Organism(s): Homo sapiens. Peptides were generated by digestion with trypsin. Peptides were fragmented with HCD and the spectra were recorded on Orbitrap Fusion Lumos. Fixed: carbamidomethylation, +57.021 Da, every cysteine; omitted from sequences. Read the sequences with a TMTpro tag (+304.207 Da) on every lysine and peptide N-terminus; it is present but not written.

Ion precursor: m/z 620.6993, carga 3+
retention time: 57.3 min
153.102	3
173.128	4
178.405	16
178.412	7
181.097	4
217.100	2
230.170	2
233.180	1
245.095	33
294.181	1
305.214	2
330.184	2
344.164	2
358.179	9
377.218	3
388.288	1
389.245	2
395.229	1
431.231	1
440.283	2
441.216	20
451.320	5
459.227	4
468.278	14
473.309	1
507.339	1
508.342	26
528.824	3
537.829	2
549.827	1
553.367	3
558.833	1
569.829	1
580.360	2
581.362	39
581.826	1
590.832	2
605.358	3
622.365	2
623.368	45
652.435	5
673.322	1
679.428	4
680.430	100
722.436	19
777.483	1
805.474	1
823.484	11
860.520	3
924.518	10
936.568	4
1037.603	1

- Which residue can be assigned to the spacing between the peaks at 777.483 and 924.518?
  Difference 147.035, in line with methionine (M) with oxidation (residue mass 147.035).

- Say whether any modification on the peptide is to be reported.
  Yes - oxidation on M5.

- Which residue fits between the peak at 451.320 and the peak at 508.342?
  Delta = 57.022; match: glycine (G) (residue mass 57.021).

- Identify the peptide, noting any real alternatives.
  YIVPM[+15.9949]LTVDGK, almost certain, 99%

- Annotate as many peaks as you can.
  451.320,y1
508.342,y2
623.368,y3
722.436,y4
823.484,y5
936.568,y6
590.832,y8++
468.278,b1
581.362,b2
680.430,b3
777.483,b4
924.518,b5
1037.603,b6
605.358,y3-H2O
805.474,y5-H2O
558.833,y8-CH4SO++
581.826,y8-H2O++
860.520,b5-CH4SO
440.283,a1
553.367,a2
652.435,a3
217.100,int. PM[+15.9949]-CO
245.095,int. PM[+15.9949]
344.164,int. VPM[+15.9949]
358.179,int. PM[+15.9949]L
459.227,int. PM[+15.9949]LT
673.322,int. PM[+15.9949]LTVD
305.214,tag ion

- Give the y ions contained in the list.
  y1, y2, y3, y4, y5, y6 and y8.

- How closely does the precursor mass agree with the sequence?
  Compared with the calculated m/z (620.6981), the error amounts to +2.0 ppm.

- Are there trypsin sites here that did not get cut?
  None present.

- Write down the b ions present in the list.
  b1, b2, b3, b4, b5 and b6.